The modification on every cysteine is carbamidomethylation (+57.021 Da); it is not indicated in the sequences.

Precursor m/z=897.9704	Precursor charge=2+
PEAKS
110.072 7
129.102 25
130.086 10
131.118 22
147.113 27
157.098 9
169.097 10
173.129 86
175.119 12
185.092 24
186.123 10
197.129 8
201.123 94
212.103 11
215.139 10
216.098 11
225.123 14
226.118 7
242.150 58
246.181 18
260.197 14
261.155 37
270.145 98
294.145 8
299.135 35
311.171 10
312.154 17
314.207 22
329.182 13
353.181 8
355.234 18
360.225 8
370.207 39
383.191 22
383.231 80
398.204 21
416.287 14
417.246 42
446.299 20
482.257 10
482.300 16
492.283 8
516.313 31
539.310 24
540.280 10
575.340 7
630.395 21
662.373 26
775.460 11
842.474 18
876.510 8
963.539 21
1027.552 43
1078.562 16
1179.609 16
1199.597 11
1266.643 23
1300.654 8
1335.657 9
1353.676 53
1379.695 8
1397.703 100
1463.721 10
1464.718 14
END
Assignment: SILQSSTDSTLSETVVK
Posterior probability: 0.99
Modifications: none; Molecular formula: C75H131N19O31; Mass error: +0.2 ppm; Explained intensity: 37%; Bond coverage: 14 of 16; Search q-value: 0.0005; Residues the ladder does not order: S1-I2, T14-V15
Peaks accounted for: 129.10 y(1)-H2O | 130.09 y(1)-NH3 | 147.11 y(1) | 173.13 a(2) | 201.12 b(2) | 246.18 y(2) | 311.17 int. LQS-H2O | 314.21 b(3) | 329.18 int. LQS | 355.23 int. ILQ | 446.30 y(4) | 575.34 y(5) | 662.37 y(6) | 775.46 y(7) | 876.51 y(8) | 963.54 y(9) | 1078.56 y(10) | 1179.61 y(11) | 1266.64 y(12) | 1335.66 y(13)-H2O | 1353.68 y(13) | 1463.72 y(14)-H2O | 1464.72 y(14)-NH3

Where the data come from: The study covers Spodoptera frugiperda and Trichoplusia ni. Experimental condition: strain: Sf21; material: cells; extract: tryptic peptides, high pH reversed-phase prefractionated; method: MaxQuant Andromeda peak list, HCD FTMS. Proteins were proteolysed with trypsin. Fragments with a clear isotope pattern were recalculated as singly charged ions.